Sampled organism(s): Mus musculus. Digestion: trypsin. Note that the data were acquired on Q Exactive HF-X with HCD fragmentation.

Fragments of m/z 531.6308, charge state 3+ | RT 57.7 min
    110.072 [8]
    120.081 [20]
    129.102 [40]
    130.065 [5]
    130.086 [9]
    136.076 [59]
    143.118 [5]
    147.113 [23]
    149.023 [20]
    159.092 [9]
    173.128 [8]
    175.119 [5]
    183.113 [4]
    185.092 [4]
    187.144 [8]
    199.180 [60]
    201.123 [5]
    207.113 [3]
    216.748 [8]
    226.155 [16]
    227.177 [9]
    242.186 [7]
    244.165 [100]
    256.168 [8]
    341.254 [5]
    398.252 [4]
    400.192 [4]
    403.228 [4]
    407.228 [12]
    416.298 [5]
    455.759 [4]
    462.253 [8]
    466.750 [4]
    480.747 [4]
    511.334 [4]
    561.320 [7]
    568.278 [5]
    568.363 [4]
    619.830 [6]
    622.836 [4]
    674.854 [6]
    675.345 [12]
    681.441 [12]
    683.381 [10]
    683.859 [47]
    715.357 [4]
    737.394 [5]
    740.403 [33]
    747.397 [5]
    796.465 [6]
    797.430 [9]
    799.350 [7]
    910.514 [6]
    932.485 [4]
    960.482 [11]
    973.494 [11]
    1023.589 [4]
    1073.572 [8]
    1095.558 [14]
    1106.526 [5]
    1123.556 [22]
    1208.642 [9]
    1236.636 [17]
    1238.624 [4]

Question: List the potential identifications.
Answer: LLQRLGLDNYYPK
Confidence: 0.99

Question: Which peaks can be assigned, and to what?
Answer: 129.102 y1-H2O; 130.086 y1-NH3; 136.076 immonium Y; 147.113 y1; 199.180 a2; 226.155 y2-H2O; 227.177 b2; 244.165 y2; 256.168 b4^2; 398.252 internal LQR; 407.228 y3; 511.334 b4; 619.830 y10^2; 674.854 y11-H2O^2; 675.345 y11-NH3^2; 681.441 b6; 683.859 y11^2; 740.403 y12^2; 1023.589 b9

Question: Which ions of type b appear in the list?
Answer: b2, b4, b6 and b9.

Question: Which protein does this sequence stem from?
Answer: Interferon-induced very large GTPase 1 (Gvin1, Q80SU7), residues 868 to 880; the same sequence is also encoded elsewhere (other genes: 1).